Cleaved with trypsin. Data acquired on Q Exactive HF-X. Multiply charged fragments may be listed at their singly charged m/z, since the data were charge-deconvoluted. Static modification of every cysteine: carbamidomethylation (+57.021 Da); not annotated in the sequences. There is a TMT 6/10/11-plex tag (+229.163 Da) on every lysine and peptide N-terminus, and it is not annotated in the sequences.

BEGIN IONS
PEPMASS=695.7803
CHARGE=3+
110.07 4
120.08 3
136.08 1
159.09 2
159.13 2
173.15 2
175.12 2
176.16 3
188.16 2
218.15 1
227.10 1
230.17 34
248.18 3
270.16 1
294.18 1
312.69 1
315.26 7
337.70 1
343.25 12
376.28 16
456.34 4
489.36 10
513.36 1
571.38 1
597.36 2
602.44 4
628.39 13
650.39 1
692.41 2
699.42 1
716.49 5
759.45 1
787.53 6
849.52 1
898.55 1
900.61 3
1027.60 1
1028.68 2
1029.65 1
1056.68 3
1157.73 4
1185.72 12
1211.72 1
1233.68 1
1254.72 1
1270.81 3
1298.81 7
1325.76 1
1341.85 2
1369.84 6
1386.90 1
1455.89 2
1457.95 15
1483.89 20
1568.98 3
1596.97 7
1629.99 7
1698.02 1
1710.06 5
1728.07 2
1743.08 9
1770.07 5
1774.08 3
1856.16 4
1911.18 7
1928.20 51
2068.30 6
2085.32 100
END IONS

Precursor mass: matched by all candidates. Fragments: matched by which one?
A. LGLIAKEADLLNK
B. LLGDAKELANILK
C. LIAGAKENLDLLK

Candidate B, LLGDAKELANILK. Matched fragment ions of the b and y series: 7 for A, 23 for B and 12 for C.

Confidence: 99%
Fragment assignments: 376.28 = y1 | 489.36 = y2 | 602.44 = y3 | 716.49 = y4 | 787.53 = y5 | 900.61 = y6 | 1029.65 = y7 | 1386.90 = y8 | 1457.95 = y9 | 1629.99 = y11 | 1743.08 = y12 | 343.25 = b1 | 456.34 = b2 | 513.36 = b3 | 628.39 = b4 | 699.42 = b5 | 1056.68 = b6 | 1185.72 = b7 | 1298.81 = b8 | 1369.84 = b9 | 1483.89 = b10 | 1596.97 = b11 | 1710.06 = b12 | 315.26 = a1 | 1028.68 = a6 | 1157.73 = a7 | 1270.81 = a8 | 1341.85 = a9 | 1455.89 = a10 | 1568.98 = a11 | 2085.32 = prec | 230.17 = intact tag